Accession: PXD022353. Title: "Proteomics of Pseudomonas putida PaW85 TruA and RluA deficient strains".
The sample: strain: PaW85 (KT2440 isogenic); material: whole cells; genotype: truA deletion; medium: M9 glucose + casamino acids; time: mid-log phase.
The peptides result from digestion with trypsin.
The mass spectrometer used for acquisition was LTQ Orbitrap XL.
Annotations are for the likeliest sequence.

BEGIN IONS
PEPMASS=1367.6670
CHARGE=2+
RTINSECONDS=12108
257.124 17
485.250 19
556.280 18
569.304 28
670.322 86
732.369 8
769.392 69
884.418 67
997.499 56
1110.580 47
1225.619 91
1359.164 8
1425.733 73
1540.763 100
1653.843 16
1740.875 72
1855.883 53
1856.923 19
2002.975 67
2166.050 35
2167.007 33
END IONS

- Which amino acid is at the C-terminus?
  Lysine, symbol K.

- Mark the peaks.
  485.250 (y5), 556.280 (y6), 670.322 (y7), 769.392 (y8), 884.418 (y9), 997.499 (y10), 1110.580 (y11), 1225.619 (y12), 1425.733 (y14), 1540.763 (y15), 1653.843 (y16), 1740.875 (y17), 1855.883 (y18), 2002.975 (y19), 2166.050 (y20), 569.304 (b5), 732.369 (b6), 1359.164 (p-17^2), 257.124 (int(QQ))

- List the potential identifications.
  - LAQQQYFDSIDSIDILDVNAGSHGK	secure, 99%

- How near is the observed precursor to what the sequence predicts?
  That is an error of -1.9 ppm, since the calculated m/z is 1367.6696.

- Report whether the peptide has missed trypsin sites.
  There are none.

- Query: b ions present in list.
  b5 and b6.

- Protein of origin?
  Saccharopine dehydrogenase (PP_2928, Q88IS1), residues 162 to 186.